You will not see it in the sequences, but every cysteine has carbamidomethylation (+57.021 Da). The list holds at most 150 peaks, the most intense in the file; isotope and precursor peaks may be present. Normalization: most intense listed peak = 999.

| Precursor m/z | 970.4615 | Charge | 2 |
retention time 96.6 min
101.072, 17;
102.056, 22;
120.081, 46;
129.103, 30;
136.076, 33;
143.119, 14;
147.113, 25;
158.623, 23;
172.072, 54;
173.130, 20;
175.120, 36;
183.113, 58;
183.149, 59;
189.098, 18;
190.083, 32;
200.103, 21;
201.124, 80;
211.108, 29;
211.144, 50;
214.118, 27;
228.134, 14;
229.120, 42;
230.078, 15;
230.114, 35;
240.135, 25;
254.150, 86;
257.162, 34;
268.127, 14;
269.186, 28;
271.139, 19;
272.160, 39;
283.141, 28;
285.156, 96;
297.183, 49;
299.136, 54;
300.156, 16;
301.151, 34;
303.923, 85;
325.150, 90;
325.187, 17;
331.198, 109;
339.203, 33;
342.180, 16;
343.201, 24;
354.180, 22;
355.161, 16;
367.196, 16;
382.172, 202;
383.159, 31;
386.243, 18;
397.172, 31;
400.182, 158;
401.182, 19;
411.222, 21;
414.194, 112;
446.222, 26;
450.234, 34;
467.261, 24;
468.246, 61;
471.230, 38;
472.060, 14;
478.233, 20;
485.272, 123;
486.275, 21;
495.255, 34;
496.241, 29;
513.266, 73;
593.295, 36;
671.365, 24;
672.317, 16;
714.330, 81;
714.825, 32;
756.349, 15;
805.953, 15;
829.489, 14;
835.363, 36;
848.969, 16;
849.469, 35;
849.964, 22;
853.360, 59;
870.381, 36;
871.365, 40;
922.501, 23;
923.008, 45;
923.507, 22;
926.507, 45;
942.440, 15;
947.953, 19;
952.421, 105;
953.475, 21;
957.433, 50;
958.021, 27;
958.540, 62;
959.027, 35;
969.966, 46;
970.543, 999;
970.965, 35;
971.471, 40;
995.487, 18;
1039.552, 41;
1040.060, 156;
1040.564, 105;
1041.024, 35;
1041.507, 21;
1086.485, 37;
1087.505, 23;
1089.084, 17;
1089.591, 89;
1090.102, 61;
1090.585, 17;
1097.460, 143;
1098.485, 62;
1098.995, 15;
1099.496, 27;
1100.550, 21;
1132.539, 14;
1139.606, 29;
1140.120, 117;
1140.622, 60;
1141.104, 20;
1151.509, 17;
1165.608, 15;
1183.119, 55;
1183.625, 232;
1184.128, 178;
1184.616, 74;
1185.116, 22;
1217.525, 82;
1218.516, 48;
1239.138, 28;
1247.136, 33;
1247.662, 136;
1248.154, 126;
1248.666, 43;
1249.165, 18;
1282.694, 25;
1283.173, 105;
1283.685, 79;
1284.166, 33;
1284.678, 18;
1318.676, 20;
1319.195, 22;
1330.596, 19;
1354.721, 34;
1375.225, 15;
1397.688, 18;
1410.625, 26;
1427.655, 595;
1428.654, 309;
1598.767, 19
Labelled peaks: 102.056 -> a1, 120.081 -> Imm-F, 129.103 -> y1-H2O, 136.076 -> Imm-Y, 147.113 -> y1, 201.124 -> a2, 211.108 -> b2-H2O, 229.120 -> b2, 271.139 -> int(VNG), 285.156 -> int(NGL), 325.150 -> b3-H2O, 331.198 -> y3, 382.172 -> b4-H2O, 383.159 -> b4-NH3, 400.182 -> b4, 401.182 -> b4 isotope, 446.222 -> y4, 471.230 -> int(PIME), 485.272 -> a5, 486.275 -> a5 isotope, 495.255 -> b5-H2O, 496.241 -> b5-NH3, 513.266 -> b5, 593.295 -> y5, 714.330 -> y12++, 714.825 -> y12++ isotope, 756.349 -> y6, 853.360 -> y7-NH3, 957.433 -> y8, 1086.485 -> y9, 1217.525 -> y10, 1330.596 -> y11, 1410.625 -> y12-NH3, 1427.655 -> y12, 1428.654 -> y12 isotope
Match: EVNGLPIMESNYFDPSK - very strong
Precursor error: +2.6 ppm
Intensity explained: 32%
Bonds covered: 12 of 16
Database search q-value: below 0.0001
Protein: NADH dehydrogenase [ubiquinone] 1 beta subcomplex subunit 11, mitochondrial (Ndufb11, O09111)
Taxon: Mus musculus

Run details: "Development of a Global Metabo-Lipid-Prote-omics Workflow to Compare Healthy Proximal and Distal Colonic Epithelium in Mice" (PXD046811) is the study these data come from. The analysed material came from Mus musculus. Sample details: genotype: wild type; health: healthy. Digest: trypsin. MS2 spectra: HCD, acquired on Q Exactive HF-X.